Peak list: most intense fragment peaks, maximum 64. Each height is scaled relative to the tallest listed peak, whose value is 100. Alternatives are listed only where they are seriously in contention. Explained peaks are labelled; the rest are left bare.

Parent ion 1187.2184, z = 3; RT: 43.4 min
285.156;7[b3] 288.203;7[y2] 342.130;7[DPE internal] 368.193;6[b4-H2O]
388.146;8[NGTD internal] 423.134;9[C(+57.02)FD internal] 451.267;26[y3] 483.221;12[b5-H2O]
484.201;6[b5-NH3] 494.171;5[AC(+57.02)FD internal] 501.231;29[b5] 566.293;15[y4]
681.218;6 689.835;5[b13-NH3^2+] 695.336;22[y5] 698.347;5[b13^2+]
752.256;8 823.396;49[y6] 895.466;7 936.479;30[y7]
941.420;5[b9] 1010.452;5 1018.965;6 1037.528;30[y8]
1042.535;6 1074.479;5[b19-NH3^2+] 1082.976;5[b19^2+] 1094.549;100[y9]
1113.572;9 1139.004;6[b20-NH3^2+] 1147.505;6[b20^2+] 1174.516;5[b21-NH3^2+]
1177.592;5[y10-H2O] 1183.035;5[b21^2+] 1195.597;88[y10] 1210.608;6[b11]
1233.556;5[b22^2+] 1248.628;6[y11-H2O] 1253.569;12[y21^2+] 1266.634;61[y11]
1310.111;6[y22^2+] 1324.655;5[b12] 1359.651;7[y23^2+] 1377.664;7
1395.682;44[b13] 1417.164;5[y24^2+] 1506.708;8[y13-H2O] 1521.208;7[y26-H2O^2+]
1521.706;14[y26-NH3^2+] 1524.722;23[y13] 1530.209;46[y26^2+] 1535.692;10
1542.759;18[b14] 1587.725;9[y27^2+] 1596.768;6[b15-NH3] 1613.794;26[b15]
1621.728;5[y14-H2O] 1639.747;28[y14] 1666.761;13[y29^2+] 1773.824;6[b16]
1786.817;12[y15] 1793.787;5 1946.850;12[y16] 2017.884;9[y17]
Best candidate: LNGTDPEDVIRNAFAC(+57.02)FDEEATGTIQEDYLR
Probability correct: 99%
Modified residues: carbamidomethylation on C16 | Chemical formula: C152H231N41O56S | Monoisotopic mass: 3558.6209 Da | Precursor mass error: +3.5 ppm

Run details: The biological material was derived from Homo sapiens. The sample: strain: HEK293T; material: cells; treatment: MAGED2 wild type bait; genotype: MAGED2 wild type. Peptides were generated by digestion with trypsin. Fragmentation technique: HCD.